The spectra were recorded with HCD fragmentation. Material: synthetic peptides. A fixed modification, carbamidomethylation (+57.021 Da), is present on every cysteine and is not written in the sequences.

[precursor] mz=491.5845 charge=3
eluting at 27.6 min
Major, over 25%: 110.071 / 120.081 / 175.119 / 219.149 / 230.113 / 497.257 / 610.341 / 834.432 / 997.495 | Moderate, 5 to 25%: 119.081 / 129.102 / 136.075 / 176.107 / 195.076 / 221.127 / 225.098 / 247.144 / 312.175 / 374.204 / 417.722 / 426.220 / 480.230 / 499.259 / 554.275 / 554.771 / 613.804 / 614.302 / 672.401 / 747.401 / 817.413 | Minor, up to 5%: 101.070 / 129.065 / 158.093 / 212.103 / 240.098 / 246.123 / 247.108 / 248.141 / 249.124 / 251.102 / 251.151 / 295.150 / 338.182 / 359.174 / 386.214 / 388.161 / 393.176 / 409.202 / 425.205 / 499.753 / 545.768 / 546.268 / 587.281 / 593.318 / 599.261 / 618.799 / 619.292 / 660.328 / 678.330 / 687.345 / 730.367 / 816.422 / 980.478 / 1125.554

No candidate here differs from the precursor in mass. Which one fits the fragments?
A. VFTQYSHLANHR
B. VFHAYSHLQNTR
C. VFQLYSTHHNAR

Selected: A, VFTQYSHLANHR. The number of matched b and y ions is 13 for A, 4 for B and 6 for C.

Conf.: 99%
Identified fragments:
Imm-F: 120.081
a2: 219.149
y4: 497.257
y5: 610.341
y7: 834.432
int(TQ): 230.113
y8: 997.495
Imm-H: 110.071
y1: 175.119
y6: 747.401
Imm-Y: 136.075
y9-17^2: 554.771
y6^2: 374.204
y3: 426.220
b2: 247.144
y9-18^2: 554.275
y7^2: 417.722
y10^2+i: 614.302
y10^2: 613.804
y2: 312.175
int(SH): 225.098
y4-17: 480.230
y7-17: 817.413
int(FT-28): 221.127
y5-17: 593.318
int(YSH): 388.161
y6-17: 730.367
int(FT): 249.124
int(TQ-18): 212.103
int(SHL): 338.182
Imm-Q: 101.070
y9: 1125.554
y7-18: 816.422
int(TQY): 393.176
int(HL): 251.151
y1-17: 158.093
y2-17: 295.150
int(YS): 251.102
y11-18^2: 678.330